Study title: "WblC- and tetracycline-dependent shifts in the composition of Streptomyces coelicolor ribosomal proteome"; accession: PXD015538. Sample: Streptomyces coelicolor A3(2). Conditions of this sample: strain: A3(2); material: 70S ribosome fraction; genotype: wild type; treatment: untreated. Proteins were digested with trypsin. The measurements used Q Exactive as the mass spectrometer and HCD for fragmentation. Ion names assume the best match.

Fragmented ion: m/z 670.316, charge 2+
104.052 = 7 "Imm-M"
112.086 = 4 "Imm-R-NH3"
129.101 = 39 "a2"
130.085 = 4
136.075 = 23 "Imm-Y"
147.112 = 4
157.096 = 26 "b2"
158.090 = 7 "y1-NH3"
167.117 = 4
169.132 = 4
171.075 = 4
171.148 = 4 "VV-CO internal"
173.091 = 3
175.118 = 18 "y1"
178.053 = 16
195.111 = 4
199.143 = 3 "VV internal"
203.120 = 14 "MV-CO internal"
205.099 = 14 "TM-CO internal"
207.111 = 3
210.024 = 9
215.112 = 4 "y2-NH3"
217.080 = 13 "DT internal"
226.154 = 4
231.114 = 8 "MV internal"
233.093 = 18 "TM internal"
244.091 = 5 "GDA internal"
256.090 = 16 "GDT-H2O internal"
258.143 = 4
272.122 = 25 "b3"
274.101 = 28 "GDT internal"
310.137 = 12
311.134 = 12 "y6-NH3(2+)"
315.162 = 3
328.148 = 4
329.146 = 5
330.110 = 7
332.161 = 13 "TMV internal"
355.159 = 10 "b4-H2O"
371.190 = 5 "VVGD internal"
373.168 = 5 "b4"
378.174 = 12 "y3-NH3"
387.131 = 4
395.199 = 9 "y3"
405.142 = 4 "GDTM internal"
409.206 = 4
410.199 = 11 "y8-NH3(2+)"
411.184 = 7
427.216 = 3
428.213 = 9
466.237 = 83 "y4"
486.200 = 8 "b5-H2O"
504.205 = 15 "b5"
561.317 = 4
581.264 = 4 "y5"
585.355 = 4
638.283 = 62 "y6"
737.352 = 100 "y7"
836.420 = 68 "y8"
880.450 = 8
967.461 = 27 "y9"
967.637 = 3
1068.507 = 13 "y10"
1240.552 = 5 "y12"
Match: VGDTMVVGDAYGR (99%)
Modified residues: none
Chemical formula: C56H90N16O20S
Monoisotopic mass: 1338.6238 Da
Bonds covered: 11 of 12
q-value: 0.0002
Protein's organism: Streptomyces coelicolor
Neutral mass: 1338.617 Da